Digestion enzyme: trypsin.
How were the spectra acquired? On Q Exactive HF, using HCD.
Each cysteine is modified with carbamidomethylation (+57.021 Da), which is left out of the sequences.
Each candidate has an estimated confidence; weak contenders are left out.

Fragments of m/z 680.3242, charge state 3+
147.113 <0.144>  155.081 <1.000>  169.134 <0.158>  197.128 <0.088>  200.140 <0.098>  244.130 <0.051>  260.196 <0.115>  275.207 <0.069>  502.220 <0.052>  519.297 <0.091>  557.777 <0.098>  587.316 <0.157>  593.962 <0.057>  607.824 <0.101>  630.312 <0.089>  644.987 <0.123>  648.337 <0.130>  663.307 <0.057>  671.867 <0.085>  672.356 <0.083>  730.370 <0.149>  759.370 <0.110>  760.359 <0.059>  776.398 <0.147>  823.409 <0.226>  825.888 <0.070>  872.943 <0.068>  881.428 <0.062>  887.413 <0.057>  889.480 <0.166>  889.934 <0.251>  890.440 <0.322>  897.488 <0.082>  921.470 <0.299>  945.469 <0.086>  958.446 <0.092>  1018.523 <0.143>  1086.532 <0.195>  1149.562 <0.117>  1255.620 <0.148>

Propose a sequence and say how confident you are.
(ac)-AM(ox)KDEEKMELQEMQLK, 85%

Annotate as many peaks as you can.
147.11 y1, 260.20 y2, 519.30 y4, 648.34 y5, 759.37 y6-NH3, 776.40 y6, 825.89 y13^2+, 881.43 y14-NH3^2+, 889.48 y7, 889.93 y14^2+, 890.44 y14^2+ 13C, 1018.52 y8, 1149.56 y9

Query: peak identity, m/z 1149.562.
It is y9 at m/z 1149.562: the last 9 residues (MELQEMQLK), charge 1+.

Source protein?
Tropomyosin beta chain (Tpm2, P58774), residues 134 to 149.

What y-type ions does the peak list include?
y1, y2, y4, y5, y6, y7, y8, y9, y13 and y14.